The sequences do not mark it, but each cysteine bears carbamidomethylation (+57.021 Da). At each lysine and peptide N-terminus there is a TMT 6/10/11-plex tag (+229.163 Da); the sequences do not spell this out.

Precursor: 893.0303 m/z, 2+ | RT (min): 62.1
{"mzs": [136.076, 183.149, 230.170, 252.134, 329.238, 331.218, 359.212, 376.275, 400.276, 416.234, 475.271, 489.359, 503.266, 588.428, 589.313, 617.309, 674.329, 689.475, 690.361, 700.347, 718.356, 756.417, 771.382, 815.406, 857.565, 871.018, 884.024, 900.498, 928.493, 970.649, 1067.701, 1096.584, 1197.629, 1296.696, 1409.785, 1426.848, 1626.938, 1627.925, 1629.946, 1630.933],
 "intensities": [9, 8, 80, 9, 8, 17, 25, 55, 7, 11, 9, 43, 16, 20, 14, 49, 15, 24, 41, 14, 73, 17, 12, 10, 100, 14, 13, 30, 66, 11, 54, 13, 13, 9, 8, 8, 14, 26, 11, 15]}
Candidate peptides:
  EGSNTPLPATVLK - near certain
Chemical formula: C74[13C]8H139N17[15N]2O24 | Precursor mass error: +0.6 ppm | Share of listed intensity explained: 83% | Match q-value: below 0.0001 | Neutral mass: 1784.046 Da
Labelled peaks: 230.170 is tag ion; 331.218 is a1; 359.212 is b1; 376.275 is y1; 416.234 is b2; 475.271 is a3; 489.359 is y2; 503.266 is b3; 588.428 is y3; 589.313 is a4; 617.309 is b4; 689.475 is y4; 690.361 is a5; 700.347 is b5-H2O; 718.356 is b5; 815.406 is b6; 857.565 is y6; 884.024 is p-H2O 2+; 900.498 is a7; 928.493 is b7; 970.649 is y7; 1067.701 is y8; 1096.584 is b9; 1197.629 is b10; 1296.696 is b11; 1409.785 is b12; 1426.848 is y12

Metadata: This one is from Drosophila melanogaster. Recorded for this sample: material: embryos; time: 18-24 h after egg laying; extract: anti-HA immunoprecipitation; mixed conditions: BRWD3-HA IP and Oregon-R control IP, 3 replicates each. enzyme=trypsin. Note that the data were acquired on Orbitrap Fusion with HCD fragmentation.